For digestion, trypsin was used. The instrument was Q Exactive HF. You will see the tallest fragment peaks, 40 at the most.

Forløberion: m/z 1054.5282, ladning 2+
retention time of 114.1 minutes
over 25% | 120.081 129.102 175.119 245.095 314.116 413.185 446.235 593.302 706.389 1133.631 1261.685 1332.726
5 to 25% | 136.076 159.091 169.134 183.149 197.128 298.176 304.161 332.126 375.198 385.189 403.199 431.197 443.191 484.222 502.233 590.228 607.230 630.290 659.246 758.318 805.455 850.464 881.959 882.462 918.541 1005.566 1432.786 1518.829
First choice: [-17.0265]-QYAPM[+15.9949]SVAQQSLVLFAAER
Confidence: 0.99
Chemical formula: C94H146N24O29S
Monoisotopic mass: 2107.0408 Da
Precursor mass error: +0.5 ppm
Share of listed intensity explained: 79%
Order not shown by the fragments: Q1-A3, S6-V7
Peak identities: 175.119 is y1+ | 304.161 is y2+ | 375.198 is y3+ | 446.235 is y4+ | 593.302 is y5+ | 706.389 is y6+ | 805.455 is y7+ | 918.541 is y8+ | 1005.566 is y9+ | 1133.631 is y10+ | 1261.685 is y11+ | 1332.726 is y12+ | 1518.829 is y14+ | 881.959 is y16++ | 443.191 is b4+ | 590.228 is b5+ | 659.246 is b6-H2O+ | 758.318 is b7-H2O+ | 245.095 is int PM[+15.9949] | 314.116 is int PM[+15.9949]S-H2O | 332.126 is int PM[+15.9949]S | 431.197 is int PM[+15.9949]SV | 502.233 is int PM[+15.9949]SVA | 630.290 is int PM[+15.9949]SVAQ | 120.081 is immonium F | 136.076 is immonium Y